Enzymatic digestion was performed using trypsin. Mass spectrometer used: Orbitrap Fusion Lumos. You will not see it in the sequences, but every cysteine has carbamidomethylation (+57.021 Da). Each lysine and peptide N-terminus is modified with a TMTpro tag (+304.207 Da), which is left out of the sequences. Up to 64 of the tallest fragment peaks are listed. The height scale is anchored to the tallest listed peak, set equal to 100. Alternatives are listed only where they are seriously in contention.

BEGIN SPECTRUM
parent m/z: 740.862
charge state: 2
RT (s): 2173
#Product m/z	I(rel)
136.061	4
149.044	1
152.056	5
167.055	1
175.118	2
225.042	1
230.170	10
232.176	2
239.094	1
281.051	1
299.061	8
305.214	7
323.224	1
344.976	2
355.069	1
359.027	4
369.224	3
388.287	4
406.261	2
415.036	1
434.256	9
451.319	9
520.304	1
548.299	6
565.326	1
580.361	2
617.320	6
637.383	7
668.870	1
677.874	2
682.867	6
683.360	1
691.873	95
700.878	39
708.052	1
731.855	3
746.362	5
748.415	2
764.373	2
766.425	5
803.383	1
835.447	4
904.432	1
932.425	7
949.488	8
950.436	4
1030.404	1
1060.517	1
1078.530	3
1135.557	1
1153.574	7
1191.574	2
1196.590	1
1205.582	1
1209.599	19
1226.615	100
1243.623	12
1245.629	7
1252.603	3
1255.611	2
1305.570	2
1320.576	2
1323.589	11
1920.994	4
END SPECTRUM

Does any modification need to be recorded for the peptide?
Yep: phosphorylation on S3.

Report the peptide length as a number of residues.
Peptide length = 7 residues.

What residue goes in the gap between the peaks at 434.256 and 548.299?
Measured gap 114.043 versus residue mass 114.043: a match to asparagine (N).

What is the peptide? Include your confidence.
{"ENS[Phospho]EGEK": "99%"}

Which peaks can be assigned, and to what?
305.214 [whole tag]; 406.261 [a1]; 434.256 [b1]; 451.319 [y1]; 520.304 [a2]; 548.299 [b2]; 580.361 [y2]; 617.320 [b3-H3PO4]; 637.383 [y3]; 691.873 [precursor-H3PO4^2+]; 731.855 [precursor-H2O^2+]; 746.362 [b4-H3PO4]; 748.415 [y4-H2O]; 766.425 [y4]; 803.383 [b5-H3PO4]; 835.447 [y5-H3PO4]; 932.425 [b6-H3PO4]; 949.488 [y6-H3PO4]; 1030.404 [b6]

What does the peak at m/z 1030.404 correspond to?
At m/z 1030.404 the ion is b6, which denotes the first 6 residues (ENSEGE), charge 1+.

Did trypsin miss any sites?
Zero missed sites.

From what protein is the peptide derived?
Peptidyl-prolyl cis-trans isomerase G (Ppig, A2AR02), residues 654 to 660.

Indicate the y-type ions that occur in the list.
y1, y2, y3 and y4.